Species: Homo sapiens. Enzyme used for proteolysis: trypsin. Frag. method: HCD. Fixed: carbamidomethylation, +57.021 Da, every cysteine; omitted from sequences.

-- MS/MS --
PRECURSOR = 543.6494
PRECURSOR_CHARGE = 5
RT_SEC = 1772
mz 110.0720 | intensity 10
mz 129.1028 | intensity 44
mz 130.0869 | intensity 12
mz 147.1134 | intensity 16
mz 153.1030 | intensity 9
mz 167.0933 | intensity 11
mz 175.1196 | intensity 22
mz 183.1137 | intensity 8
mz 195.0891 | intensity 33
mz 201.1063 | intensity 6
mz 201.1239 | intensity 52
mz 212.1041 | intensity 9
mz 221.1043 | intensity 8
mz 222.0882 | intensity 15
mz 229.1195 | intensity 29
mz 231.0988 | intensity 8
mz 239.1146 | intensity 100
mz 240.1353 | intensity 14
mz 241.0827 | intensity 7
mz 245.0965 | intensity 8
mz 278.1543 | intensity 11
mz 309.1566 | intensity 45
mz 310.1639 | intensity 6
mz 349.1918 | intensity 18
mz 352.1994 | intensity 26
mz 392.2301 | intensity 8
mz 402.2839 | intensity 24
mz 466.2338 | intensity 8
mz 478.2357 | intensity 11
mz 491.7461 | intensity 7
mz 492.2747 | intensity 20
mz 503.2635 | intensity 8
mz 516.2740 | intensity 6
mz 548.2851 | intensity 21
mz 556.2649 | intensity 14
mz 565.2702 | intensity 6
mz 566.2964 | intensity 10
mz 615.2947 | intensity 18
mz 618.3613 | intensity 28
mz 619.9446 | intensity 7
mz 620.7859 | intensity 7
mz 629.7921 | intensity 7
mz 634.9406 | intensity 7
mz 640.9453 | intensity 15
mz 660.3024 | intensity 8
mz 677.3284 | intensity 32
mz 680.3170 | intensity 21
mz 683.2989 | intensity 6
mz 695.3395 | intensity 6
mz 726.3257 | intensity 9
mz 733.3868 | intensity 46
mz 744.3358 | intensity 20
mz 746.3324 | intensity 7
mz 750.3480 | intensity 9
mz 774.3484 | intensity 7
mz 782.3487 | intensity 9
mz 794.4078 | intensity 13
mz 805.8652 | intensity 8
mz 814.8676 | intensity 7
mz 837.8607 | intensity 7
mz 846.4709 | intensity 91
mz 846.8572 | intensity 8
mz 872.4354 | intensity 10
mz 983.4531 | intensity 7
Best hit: VEEKPPNPMEGM[Oxidation]TEEQKEHEAMK (confidence 60%); alternatively VEEKPPNPM[Oxidation]EGMTEEQKEHEAMK (confidence 35%)
Localization is not certain.
Organism: Homo sapiens
Marked peaks for the leading candidate:
mz,ion
110.0720,immonium H
129.1028,y1-18
130.0869,y1-17
147.1134,y1
201.1239,a2
229.1195,b2
278.1543,y2
309.1566,int. PPN
349.1918,y3
478.2357,y4
491.7461,y8-18^2
556.2649,y9-18^2
565.2702,y9^2
615.2947,y5
620.7859,y10-18^2
629.7921,y10^2
640.9453,y16^3
680.3170,y11^2
726.3257,y6-18
744.3358,y6
746.3324,b19^3
750.3480,y13-64^2
782.3487,y13^2
794.4078,b7
837.8607,y14-18^2
872.4354,y7
Probably mixed in: THLDTDVKR (2+, m/z 542.79): y1 175.1196, b2 239.1146, b3 352.1994, y3 402.2839, y5 618.3613, b6 683.2989, y6 733.3868, y7 846.4709